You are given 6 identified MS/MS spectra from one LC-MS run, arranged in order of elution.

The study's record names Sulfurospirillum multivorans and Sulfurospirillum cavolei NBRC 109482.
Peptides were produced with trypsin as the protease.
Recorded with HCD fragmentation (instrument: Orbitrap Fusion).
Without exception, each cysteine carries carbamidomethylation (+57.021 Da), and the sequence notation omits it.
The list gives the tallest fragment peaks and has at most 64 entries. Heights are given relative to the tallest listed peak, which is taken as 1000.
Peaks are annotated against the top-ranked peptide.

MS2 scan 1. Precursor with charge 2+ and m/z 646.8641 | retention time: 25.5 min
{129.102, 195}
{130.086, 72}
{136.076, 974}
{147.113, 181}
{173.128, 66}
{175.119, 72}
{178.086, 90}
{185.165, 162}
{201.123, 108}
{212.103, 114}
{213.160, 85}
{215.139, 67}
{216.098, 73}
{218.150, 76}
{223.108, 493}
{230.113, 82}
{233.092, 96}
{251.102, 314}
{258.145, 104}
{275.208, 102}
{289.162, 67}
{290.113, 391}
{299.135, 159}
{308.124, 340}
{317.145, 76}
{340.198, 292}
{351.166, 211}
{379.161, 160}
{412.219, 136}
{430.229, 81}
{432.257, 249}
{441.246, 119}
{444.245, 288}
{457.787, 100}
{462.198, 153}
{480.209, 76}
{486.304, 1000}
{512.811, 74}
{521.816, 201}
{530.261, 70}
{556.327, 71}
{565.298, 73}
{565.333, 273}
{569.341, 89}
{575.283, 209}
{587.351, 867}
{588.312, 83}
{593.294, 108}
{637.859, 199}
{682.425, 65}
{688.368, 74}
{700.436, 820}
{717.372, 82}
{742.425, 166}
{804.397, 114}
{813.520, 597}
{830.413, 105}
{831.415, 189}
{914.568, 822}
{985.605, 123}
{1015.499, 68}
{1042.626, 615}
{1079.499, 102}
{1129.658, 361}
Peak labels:
| m/z | ion |
|---|---|
| 129.102 | y(1)-H2O |
| 130.086 | y(1)-NH3 |
| 136.076 | Imm-Y |
| 147.113 | y(1) |
| 212.103 | int. PN |
| 215.139 | int. TL |
| 216.098 | int. SGA |
| 223.108 | a(2) |
| 230.113 | int. GAT |
| 233.092 | b(2)-H2O |
| 251.102 | b(2) |
| 275.208 | y(2) |
| 290.113 | b(3)-H2O |
| 308.124 | b(3) |
| 317.145 | int. SGAT |
| 340.198 | int. PNK |
| 351.166 | a(4) |
| 379.161 | b(4) |
| 441.246 | int. TPNK |
| 457.787 | y(8) 2+ |
| 462.198 | b(5)-H2O |
| 480.209 | b(5) |
| 486.304 | y(4) |
| 512.811 | y(10)-H2O 2+ |
| 521.816 | y(10) 2+ |
| 556.327 | y(11)-H2O 2+ |
| 565.298 | b(11)-NH3 2+ |
| 565.333 | y(11) 2+ |
| 569.341 | y(5)-H2O |
| 575.283 | b(6)-H2O |
| 587.351 | y(5) |
| 593.294 | b(6) |
| 637.859 | precursor-H2O 2+ |
| 682.425 | y(6)-H2O |
| 688.368 | b(7)-H2O |
| 700.436 | y(6) |
| 813.520 | y(7) |
| 914.568 | y(8) |
| 985.605 | y(9) |
| 1042.626 | y(10) |
| 1129.658 | y(11) |
Best hit: YSGATLITPNKK
Probability correct: 99%

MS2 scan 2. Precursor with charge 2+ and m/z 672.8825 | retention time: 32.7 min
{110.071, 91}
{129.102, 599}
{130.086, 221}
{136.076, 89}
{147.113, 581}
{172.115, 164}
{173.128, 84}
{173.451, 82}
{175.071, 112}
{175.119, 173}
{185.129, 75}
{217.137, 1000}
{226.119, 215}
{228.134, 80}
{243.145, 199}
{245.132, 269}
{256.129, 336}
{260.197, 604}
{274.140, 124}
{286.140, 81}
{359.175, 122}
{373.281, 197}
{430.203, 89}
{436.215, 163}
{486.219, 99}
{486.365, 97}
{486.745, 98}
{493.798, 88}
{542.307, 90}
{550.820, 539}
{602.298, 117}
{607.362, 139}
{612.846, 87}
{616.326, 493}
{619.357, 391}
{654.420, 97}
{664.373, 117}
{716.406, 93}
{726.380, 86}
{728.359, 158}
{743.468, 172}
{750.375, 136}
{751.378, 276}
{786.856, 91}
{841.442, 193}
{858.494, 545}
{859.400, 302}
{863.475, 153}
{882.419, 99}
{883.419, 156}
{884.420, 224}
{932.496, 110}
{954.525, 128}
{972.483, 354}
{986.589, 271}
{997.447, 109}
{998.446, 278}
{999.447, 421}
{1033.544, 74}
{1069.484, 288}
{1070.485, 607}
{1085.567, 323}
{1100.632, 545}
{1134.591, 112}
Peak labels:
| m/z | ion |
|---|---|
| 129.102 | y(1)-H2O |
| 130.086 | y(1)-NH3 |
| 147.113 | y(1) |
| 217.137 | a(2) |
| 228.134 | int. IN |
| 243.145 | int. NK |
| 245.132 | b(2) |
| 260.197 | y(2) |
| 359.175 | b(3) |
| 373.281 | y(3) |
| 430.203 | b(7) 2+ |
| 486.219 | int. DQEI |
| 486.365 | y(4) |
| 486.745 | b(8) 2+ |
| 493.798 | y(8) 2+ |
| 542.307 | y(9)-NH3 2+ |
| 550.820 | y(9) 2+ |
| 602.298 | b(5) |
| 607.362 | y(10) 2+ |
| 664.373 | precursor-NH3 2+ |
| 743.468 | y(6) |
| 858.494 | y(7) |
| 859.400 | b(7) |
| 972.483 | b(8) |
| 986.589 | y(8) |
| 1085.567 | b(9) |
| 1100.632 | y(9) |
Best hit: MINKDQEIIIK
Probability correct: 99%

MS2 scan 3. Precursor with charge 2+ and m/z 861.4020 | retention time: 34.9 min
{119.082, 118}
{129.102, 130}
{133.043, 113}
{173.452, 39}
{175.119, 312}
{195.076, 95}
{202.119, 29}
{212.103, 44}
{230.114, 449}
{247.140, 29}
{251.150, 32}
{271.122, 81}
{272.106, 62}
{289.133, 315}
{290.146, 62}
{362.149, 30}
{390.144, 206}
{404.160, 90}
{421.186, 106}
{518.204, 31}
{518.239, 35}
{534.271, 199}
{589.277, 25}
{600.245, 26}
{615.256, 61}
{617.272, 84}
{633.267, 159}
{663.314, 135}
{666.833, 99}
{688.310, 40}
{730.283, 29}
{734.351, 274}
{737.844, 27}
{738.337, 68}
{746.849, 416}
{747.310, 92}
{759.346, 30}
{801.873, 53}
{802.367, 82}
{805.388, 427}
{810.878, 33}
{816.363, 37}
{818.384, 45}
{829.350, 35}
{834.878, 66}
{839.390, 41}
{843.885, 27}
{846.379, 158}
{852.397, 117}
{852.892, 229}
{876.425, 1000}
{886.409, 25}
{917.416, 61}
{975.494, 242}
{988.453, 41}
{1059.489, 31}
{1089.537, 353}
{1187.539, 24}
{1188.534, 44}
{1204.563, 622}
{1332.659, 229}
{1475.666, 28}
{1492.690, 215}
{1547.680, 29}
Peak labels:
| m/z | ion |
|---|---|
| 133.043 | Imm-C(cam) |
| 175.119 | y(1) |
| 202.119 | a(2) |
| 212.103 | b(2)-H2O |
| 230.114 | b(2) |
| 289.133 | int. CK |
| 290.146 | y(2) |
| 362.149 | a(3) |
| 390.144 | b(3) |
| 404.160 | y(3)-NH3 |
| 421.186 | y(3) |
| 518.204 | int. CKDN |
| 518.239 | b(4) |
| 534.271 | y(4) |
| 615.256 | b(5)-H2O |
| 633.267 | b(5) |
| 663.314 | y(5) |
| 666.833 | y(12) 2+ |
| 730.283 | b(6)-NH3 |
| 734.351 | y(6) |
| 737.844 | y(13)-H2O 2+ |
| 738.337 | y(13)-NH3 2+ |
| 746.849 | y(13) 2+ |
| 747.310 | b(6) |
| 801.873 | y(14)-H2O 2+ |
| 802.367 | y(14)-NH3 2+ |
| 805.388 | y(7) |
| 810.878 | y(14) 2+ |
| 818.384 | a(7) |
| 829.350 | b(7)-NH3 |
| 846.379 | b(7) |
| 852.397 | precursor-H2O 2+ |
| 852.892 | precursor-NH3 2+ |
| 876.425 | y(8) |
| 917.416 | b(8) |
| 975.494 | y(9) |
| 988.453 | b(9) |
| 1059.489 | b(10) |
| 1089.537 | y(10) |
| 1187.539 | y(11)-NH3 |
| 1188.534 | b(11) |
| 1204.563 | y(11) |
| 1332.659 | y(12) |
| 1475.666 | y(13)-NH3 |
| 1492.690 | y(13) |
| 1547.680 | b(14) |
Best hit: TQCKDNVAAAELMDR
Probability correct: 99%

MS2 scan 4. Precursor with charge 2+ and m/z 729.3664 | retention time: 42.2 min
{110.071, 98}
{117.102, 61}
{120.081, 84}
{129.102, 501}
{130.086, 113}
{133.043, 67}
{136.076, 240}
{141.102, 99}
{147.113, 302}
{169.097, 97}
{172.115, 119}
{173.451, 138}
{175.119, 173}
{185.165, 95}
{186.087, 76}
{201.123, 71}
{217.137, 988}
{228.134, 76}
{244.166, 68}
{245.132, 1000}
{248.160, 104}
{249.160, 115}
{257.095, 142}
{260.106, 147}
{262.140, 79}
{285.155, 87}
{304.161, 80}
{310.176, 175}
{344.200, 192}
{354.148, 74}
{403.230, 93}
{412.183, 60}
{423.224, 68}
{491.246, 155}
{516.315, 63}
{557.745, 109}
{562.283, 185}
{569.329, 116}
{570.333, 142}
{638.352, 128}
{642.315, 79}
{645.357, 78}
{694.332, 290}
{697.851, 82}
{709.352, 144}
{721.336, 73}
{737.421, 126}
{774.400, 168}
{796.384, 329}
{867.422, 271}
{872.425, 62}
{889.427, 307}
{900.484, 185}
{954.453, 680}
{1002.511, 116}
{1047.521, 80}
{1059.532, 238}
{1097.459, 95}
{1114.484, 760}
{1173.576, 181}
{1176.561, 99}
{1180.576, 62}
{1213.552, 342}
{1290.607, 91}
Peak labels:
| m/z | ion |
|---|---|
| 129.102 | a(2) |
| 175.119 | y(1) |
| 285.155 | b(3) |
| 304.161 | y(2) |
| 403.230 | y(3) |
| 516.315 | y(4) |
| 642.315 | y(11)-H2O 2+ |
| 645.357 | y(5) |
| 774.400 | y(6) |
| 889.427 | y(7) |
| 1002.511 | y(8) |
| 1059.532 | y(9) |
| 1173.576 | y(10) |
Best hit: VGQNGLDEELVER
Probability correct: 99%

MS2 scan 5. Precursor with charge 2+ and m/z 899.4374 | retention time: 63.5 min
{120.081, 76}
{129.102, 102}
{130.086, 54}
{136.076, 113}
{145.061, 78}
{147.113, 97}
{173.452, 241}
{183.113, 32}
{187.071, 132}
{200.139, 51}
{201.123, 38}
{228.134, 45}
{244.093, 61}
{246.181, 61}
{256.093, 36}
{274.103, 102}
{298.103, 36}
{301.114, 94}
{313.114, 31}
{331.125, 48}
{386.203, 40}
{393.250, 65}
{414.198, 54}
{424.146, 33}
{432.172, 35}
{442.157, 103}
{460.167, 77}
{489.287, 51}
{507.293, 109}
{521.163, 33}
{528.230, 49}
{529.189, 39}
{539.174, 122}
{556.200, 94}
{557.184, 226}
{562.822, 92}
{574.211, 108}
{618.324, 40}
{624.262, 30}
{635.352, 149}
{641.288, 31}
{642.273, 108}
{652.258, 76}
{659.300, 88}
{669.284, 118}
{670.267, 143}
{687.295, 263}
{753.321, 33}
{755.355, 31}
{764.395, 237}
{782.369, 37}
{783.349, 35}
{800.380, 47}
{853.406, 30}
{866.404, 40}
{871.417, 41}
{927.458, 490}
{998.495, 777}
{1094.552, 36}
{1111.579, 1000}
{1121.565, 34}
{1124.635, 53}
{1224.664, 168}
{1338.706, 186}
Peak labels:
| m/z | ion |
|---|---|
| 120.081 | Imm-F |
| 129.102 | y(1)-H2O |
| 130.086 | y(1)-NH3 |
| 136.076 | Imm-Y |
| 145.061 | b(2) |
| 147.113 | y(1) |
| 187.071 | int. GE |
| 200.139 | int. NI-CO |
| 228.134 | int. NI |
| 244.093 | int. EN |
| 246.181 | y(2) |
| 256.093 | b(3)-H2O |
| 274.103 | b(3) |
| 301.114 | int. GEN |
| 313.114 | b(4)-H2O |
| 331.125 | b(4) |
| 393.250 | y(3) |
| 414.198 | int. GENI |
| 432.172 | a(5) |
| 442.157 | b(5)-H2O |
| 460.167 | b(5) |
| 507.293 | y(4) |
| 556.200 | b(6)-H2O |
| 557.184 | b(6)-NH3 |
| 574.211 | b(6) |
| 618.324 | y(5)-NH3 |
| 635.352 | y(5) |
| 659.300 | a(7) |
| 669.284 | b(7)-H2O |
| 670.267 | b(7)-NH3 |
| 687.295 | b(7) |
| 764.395 | y(6) |
| 782.369 | b(8)-H2O |
| 783.349 | b(8)-NH3 |
| 800.380 | b(8) |
| 853.406 | b(9)-H2O |
| 871.417 | b(9) |
| 927.458 | y(7) |
| 998.495 | y(8) |
| 1094.552 | y(9)-NH3 |
| 1111.579 | y(9) |
| 1224.664 | y(10) |
| 1338.706 | y(11) |
Best hit: SGEGENILAYEQNFVK
Probability correct: 99%

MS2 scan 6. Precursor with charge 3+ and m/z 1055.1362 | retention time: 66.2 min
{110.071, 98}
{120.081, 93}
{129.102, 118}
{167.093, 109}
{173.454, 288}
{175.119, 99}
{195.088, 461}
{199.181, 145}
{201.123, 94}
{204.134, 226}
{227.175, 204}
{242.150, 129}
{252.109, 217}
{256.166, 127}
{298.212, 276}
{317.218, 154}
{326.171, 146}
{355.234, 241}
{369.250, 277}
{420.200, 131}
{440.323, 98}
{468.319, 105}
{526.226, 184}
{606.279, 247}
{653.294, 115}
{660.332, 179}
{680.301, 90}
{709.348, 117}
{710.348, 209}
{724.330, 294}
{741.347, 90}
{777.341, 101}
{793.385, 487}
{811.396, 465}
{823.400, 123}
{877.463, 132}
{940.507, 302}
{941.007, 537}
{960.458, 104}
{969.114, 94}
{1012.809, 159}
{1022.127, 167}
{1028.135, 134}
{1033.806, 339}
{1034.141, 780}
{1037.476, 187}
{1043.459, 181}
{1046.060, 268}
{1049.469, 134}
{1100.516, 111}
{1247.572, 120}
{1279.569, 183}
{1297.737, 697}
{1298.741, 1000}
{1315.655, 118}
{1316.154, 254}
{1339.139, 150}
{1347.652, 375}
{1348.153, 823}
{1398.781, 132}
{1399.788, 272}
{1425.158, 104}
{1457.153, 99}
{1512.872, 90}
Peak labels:
| m/z | ion |
|---|---|
| 110.071 | Imm-H |
| 120.081 | Imm-F |
| 167.093 | a(2) |
| 175.119 | y(1) |
| 195.088 | b(2) |
| 252.109 | b(3) |
| 420.200 | b(5) |
| 606.279 | b(6) |
| 653.294 | y(5) |
| 660.332 | y(6)-CH4SO |
| 709.348 | y(13)-CH4SO 2+ |
| 724.330 | y(6) |
| 741.347 | y(13) 2+ |
| 777.341 | b(8) |
| 823.400 | y(7) |
| 960.458 | y(8) |
| 1033.806 | precursor-CH4SO 3+ |
| 1034.141 | precursor-CH4SO 3+ M+1 |
| 1049.469 | precursor-NH3 3+ |
| 1100.516 | y(10)-CH4SO |
| 1247.572 | y(23)-CH4SO 2+ |
| 1279.569 | y(23) 2+ |
Best hit: GHGPAWGNSLFEDNAEFGLGM(ox)HVATETM(ox)R
Probability correct: 90%